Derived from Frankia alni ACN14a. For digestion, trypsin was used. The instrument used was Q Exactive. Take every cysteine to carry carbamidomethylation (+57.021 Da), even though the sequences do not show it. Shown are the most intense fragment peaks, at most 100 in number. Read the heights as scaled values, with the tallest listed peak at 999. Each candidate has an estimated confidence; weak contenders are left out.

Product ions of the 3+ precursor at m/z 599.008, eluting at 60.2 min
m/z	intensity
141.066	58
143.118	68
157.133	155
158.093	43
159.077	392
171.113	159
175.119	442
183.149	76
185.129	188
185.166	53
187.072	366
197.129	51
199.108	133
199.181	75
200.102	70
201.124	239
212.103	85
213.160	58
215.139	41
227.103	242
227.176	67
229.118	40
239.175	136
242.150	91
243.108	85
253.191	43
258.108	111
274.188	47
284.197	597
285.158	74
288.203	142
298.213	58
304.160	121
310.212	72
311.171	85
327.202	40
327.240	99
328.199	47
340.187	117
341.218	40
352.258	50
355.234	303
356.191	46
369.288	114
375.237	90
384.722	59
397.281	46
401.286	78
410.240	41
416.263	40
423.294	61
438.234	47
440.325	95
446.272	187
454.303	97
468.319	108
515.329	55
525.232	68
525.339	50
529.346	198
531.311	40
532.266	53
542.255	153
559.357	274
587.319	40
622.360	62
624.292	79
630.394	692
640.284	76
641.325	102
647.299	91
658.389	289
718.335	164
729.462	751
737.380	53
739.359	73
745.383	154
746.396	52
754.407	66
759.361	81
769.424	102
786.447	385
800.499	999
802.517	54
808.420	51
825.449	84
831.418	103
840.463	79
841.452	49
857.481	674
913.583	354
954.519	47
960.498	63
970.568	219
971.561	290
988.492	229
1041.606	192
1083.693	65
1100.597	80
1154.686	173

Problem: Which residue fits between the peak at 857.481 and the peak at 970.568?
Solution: They sit 113.087 apart, and that matches leucine or isoleucine (L/I) (residue mass 113.084).

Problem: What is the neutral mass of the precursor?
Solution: Neutral mass = 3 × (m/z − 1.00728) = 1794.002 Da.

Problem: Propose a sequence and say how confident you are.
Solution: DAAGNLVLAIAQEQLIR
Confidence: very strong, 99%

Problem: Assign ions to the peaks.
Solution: 175.119 -> y1 | 288.203 -> y2 | 401.286 -> y3 | 529.346 -> y4 | 658.389 -> y5 | 786.447 -> y6 | 857.481 -> y7 | 970.568 -> y8 | 1041.606 -> y9 | 1154.686 -> y10 | 187.072 -> b2 | 258.108 -> b3 | 542.255 -> b6 | 641.325 -> b7 | 754.407 -> b8 | 825.449 -> b9 | 158.093 -> y1-NH3 | 769.424 -> y6-NH3 | 384.722 -> y6-H2O++ | 840.463 -> y7-NH3 | 525.232 -> b6-NH3 | 624.292 -> b7-NH3 | 737.380 -> b8-NH3 | 808.420 -> b9-NH3 | 159.077 -> a2 | 200.102 -> int(AAG) | 243.108 -> int(AGN) | 284.197 -> int(VLA) | 285.158 -> int(GNL) | 298.213 -> int(LAI) | 327.202 -> int(NLV) | 355.234 -> int(QLI) | 356.191 -> int(AGNL) | 397.281 -> int(LVLA)
Probable second peptide in the scan: DIPNVAEEVLADLDER [z=3] - 229.118 -> b2 | 304.160 -> y2 | 647.299 -> y5 | 718.335 -> y6 | 739.359 -> b7 | 831.418 -> y7